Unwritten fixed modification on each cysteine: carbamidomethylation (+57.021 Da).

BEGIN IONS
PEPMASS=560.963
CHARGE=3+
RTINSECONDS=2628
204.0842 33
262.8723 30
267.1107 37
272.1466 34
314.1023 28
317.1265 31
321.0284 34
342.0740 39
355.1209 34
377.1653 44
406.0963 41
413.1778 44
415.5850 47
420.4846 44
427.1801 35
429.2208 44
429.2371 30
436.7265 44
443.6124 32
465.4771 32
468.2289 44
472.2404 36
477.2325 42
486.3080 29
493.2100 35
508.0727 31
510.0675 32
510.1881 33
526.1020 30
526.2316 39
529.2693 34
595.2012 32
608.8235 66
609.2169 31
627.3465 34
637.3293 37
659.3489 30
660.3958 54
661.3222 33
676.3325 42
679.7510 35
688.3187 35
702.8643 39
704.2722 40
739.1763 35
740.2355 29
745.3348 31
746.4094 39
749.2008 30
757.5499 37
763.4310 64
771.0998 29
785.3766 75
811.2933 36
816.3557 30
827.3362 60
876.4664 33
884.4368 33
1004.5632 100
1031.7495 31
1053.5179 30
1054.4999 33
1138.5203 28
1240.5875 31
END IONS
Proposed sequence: YLSTPDKDTDIVSVK - 0.90
Formula: C74H121N17O27 | Theoretical neutral mass: 1679.8618 Da | Matched intensity: 13% | Bond coverage: 6 of 14 | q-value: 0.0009 | Precursor neutral mass: 1679.867 Da
Fragment ions:
| m/z | ion |
|---|---|
| 1004.5632 | y9 |
| 608.8235 | y11++ |
| 660.3958 | y6 |
| 702.8643 | y13++ |
| 876.4664 | y8 |
| 659.3489 | y12++ |

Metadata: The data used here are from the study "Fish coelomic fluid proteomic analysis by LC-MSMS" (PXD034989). Proteins were digested with trypsin. MS/MS acquired on timsTOF Pro.